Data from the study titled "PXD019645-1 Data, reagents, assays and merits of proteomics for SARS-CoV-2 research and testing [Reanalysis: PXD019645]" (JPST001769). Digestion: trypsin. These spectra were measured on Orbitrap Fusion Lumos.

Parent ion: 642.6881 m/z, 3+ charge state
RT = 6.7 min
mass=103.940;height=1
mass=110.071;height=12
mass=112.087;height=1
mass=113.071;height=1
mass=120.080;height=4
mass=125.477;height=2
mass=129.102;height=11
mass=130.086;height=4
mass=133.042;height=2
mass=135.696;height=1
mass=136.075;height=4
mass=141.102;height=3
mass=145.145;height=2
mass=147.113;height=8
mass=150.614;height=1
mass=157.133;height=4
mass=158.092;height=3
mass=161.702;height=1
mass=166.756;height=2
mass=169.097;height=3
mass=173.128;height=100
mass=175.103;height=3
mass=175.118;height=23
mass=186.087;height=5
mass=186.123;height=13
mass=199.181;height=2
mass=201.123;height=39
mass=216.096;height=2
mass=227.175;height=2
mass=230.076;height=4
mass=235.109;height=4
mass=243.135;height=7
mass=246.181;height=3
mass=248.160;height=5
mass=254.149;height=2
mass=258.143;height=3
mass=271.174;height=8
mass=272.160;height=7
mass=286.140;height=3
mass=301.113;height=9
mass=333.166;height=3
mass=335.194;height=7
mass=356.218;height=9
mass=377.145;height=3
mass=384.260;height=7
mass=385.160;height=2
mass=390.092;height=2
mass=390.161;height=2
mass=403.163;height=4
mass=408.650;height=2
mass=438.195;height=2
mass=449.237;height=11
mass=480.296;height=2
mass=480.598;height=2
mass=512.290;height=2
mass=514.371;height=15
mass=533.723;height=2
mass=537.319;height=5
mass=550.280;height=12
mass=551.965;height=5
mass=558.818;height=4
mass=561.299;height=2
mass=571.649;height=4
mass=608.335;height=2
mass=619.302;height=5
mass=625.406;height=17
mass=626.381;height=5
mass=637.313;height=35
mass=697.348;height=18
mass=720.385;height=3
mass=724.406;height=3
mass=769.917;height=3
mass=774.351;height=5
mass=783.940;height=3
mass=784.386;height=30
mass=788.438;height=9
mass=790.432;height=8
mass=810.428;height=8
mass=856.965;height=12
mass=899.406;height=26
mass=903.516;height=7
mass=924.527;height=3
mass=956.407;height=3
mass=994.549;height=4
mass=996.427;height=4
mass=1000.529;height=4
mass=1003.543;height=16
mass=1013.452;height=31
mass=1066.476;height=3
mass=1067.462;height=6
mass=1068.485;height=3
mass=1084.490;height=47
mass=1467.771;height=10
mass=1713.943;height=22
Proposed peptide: NVHQRPTVALLC[Carbamidomethyl]GPHVK
Estimated confidence: 99%
Modified residues: carbamidomethylation on C12
Formula: C84H140N28O22S
Calculated monoisotopic mass: 1925.0418 Da
Precursor error: +0.4 ppm
Cleavages seen: 11 of 16
Observed mass: 1925.042 Da
Annotation: y1 147.11, y2 246.18, y4 480.30, y5 537.32, y6 697.35, y7 810.43, y9 994.55, y13++ 724.41, y14++ 788.44, y15++ 856.97, y15+++ 571.65, b9 1003.54, b10++ 558.82, y1-H2O 129.10, y1-NH3 130.09, b3-H2O 333.17, a2 186.12, imm. H 110.07, imm. R-NH3 112.09, imm. C(cam) 133.04